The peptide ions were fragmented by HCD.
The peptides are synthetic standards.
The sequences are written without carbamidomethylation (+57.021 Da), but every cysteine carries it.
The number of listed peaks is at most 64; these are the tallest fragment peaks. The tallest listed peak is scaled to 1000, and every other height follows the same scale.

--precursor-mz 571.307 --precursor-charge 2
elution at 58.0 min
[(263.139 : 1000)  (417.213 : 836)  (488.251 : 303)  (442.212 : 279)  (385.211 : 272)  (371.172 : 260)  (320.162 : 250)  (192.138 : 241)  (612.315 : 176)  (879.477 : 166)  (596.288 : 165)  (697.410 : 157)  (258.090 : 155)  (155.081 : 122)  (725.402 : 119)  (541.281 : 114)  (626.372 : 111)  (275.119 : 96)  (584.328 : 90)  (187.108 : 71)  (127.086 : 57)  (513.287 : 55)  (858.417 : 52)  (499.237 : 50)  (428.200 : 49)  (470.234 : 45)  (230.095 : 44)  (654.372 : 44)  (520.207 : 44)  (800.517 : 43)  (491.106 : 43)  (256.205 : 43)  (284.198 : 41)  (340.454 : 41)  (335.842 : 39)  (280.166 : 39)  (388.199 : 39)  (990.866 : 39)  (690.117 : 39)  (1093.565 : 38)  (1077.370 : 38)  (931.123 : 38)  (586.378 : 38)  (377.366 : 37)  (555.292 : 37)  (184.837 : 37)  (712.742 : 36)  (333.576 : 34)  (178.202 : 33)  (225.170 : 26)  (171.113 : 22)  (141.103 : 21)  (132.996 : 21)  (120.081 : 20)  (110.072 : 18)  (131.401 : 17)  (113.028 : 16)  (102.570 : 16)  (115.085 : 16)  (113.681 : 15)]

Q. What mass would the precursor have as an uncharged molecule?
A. 1140.599 Da, found by subtracting 1.00728 from the m/z and multiplying the difference by 2.

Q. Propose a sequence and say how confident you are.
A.
1) LGLPCLAPGPF, secure

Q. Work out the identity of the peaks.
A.
120.081 immonium F
127.086 internal PG-CO
155.081 internal PG
171.113 b(2)
230.095 internal PC-CO
256.205 a(3)
258.090 internal PC
263.139 y(2)
284.198 b(3)
320.162 y(3)
371.172 internal LPC
417.213 y(4)
428.200 internal GLPC
442.212 internal PCLA
488.251 y(5)
513.287 a(5)
541.281 b(5)
596.288 internal PCLAPG
626.372 a(6)
654.372 b(6)
697.410 a(7)
725.402 b(7)
858.417 y(8)
879.477 b(9)

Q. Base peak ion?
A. The annotation at m/z 263.139 is y(2), which stands for the last 2 residues (PF), charge 1+.

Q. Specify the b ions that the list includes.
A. b2, b3, b5, b6, b7 and b9.